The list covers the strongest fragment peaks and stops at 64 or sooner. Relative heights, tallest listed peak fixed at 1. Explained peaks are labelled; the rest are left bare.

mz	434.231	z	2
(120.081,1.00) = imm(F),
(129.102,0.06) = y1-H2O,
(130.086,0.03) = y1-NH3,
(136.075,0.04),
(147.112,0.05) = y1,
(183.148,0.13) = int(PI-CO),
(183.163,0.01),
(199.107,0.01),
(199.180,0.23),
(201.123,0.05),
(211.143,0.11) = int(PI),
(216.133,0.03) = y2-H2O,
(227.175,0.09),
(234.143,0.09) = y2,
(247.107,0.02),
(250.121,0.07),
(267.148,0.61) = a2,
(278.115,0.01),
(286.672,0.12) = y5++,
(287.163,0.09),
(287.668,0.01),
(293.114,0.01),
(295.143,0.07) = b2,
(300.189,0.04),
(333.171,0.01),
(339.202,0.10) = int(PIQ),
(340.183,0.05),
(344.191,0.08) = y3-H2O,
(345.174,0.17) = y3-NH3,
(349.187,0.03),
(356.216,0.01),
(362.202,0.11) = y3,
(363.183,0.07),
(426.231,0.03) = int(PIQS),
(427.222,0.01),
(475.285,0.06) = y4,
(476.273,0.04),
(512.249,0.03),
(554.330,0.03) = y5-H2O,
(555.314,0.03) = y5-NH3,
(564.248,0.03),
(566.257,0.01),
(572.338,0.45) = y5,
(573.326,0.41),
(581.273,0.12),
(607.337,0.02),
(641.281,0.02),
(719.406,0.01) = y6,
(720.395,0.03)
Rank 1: FFPIQSK at M+1
Match probability: 90%
Mods: none; Formula: C43H63N9O10; Theoretical neutral mass: 865.4698 Da; Share of listed intensity explained: 68%; Protein: DNA-directed primase/polymerase protein (PRIMPOL, Q96LW4); Position in protein: 312-318; Protein's organism: Homo sapiens; Observed mass: 866.447 Da (M+1 peak); Residues the ladder does not order: none

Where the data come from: Sample organism: Homo sapiens. Protease for the digest: trypsin. Acquired with HCD fragmentation.